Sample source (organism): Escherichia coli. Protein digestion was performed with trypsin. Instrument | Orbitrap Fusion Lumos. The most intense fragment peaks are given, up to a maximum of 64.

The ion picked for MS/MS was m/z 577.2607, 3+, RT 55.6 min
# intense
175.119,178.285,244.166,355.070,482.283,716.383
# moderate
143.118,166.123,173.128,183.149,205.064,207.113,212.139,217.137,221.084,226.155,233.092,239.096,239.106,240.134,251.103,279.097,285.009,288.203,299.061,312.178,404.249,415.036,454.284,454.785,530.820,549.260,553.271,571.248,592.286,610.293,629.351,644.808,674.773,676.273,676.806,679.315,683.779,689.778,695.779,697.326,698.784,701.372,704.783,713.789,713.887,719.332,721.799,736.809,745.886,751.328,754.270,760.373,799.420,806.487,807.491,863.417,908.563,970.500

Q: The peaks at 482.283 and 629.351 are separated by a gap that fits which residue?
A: With a residue mass of 147.068, phenylalanine (F) matches the gap of 147.068.

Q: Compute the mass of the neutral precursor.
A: Multiplying (m/z − 1.00728) by 3 gives a neutral mass of 1728.760 Da.

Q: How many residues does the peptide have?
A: The peptide is 14 residues long.

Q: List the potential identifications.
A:
* YDVM(ox)NDLM(ox)SFGIHR: 99%

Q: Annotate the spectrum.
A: 175.119 is y1 | 251.103 is a2 | 279.097 is b2 | 312.178 is y2 | 482.283 is y4 | 629.351 is y5 | 644.808 is y11-CH4SO++ | 676.806 is y11++ | 716.383 is y6 | 754.270 is b6 | 799.420 is y7-CH4SO | 863.417 is y7

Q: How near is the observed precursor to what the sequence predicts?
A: A theoretical m/z of 577.2606 puts the error at +0.2 ppm.

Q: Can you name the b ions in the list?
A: b2 and b6.

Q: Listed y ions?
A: y1, y2, y4, y5, y6, y7 and y11.